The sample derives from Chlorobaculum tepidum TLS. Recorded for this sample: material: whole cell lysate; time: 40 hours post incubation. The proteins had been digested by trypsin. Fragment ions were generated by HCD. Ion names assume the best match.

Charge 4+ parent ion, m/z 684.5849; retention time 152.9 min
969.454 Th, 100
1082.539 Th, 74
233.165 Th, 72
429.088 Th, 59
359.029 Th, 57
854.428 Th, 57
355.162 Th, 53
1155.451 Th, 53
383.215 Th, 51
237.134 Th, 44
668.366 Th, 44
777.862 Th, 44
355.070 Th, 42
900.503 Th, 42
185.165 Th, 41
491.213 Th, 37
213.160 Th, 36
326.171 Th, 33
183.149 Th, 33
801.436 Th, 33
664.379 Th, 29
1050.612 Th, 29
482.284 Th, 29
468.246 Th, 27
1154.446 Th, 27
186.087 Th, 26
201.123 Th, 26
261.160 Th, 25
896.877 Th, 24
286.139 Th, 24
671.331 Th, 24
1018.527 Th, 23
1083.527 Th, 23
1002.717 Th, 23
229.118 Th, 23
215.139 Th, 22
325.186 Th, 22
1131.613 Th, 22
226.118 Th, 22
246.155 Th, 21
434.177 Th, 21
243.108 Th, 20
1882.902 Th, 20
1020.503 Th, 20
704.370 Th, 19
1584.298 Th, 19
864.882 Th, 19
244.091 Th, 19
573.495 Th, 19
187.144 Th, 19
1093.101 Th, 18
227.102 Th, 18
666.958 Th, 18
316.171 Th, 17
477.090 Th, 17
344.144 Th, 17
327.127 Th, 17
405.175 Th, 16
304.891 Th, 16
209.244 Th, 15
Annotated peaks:
ion	m/z
y2	246.155
y3	383.215
y4	482.284
y5	668.366
y7	854.428
y8	969.454
y9	1082.539
b2	186.087
b3	243.108
b15^2+	777.862
y5-NH3^2+	326.171
y19-H2O^2+	1083.527
b4-NH3	327.127
int. DAV	286.139
Candidate: NAGTAHDFTKDPIDAVIDGEWVHAR
Reliability: 0.90
Monoisotopic mass: 2734.3099 Da; Intensity explained: 30%; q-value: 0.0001; Protein: Cytosol non-specific dipeptidase (pepD, Q8KDJ2); Protein's organism: Chlorobaculum tepidum; Order not shown by the fragments: N1-A2, T4-A15, G19-E20, A24-R25